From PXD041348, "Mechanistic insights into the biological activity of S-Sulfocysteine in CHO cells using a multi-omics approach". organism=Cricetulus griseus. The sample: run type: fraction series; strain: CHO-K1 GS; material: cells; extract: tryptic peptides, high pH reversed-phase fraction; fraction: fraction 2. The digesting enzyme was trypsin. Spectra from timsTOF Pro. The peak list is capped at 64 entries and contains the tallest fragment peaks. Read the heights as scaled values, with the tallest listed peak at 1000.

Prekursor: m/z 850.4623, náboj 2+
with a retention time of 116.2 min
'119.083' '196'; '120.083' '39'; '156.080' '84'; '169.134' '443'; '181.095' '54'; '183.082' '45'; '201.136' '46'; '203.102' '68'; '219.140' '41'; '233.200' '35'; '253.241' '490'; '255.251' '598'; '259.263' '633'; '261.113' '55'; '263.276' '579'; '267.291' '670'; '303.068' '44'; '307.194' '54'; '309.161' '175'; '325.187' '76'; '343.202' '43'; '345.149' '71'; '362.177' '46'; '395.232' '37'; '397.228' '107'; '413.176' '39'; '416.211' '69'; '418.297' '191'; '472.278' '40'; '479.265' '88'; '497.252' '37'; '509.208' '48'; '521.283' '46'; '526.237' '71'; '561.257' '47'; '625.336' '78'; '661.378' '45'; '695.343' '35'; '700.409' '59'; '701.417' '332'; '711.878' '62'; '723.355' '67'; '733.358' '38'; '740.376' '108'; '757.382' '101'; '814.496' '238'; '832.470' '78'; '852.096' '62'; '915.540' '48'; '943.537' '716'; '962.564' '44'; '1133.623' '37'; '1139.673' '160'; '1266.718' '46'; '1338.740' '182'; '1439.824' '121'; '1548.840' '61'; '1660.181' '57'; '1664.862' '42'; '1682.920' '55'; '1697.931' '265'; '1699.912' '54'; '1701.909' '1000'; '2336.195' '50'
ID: [TMTpro]-LPGELEPVQATQN (prob. 99%)
PTMs: a TMTpro tag on the N-terminus
Chemical formula: C68[13C]7H123N17[15N]2O25
Monoisotopic mass: 1698.9113 Da
Precursor mass error: -0.7 ppm
Explained intensity: 23%
Bonds covered: 7 of 12
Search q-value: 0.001
Specificity: one end was not made by the enzyme
Order not fixed by the main ion series: P2-E4, P7-V8, Q9-A10, Q12-N13
Peak labels:
mz,ion
943.537,b6
701.417,b4
814.496,b5
418.297,b1
1338.740,b10
1139.673,b8
1439.824,b11
757.382,y7
325.187,int PVQ
1699.912,prec
915.540,a6
561.257,y5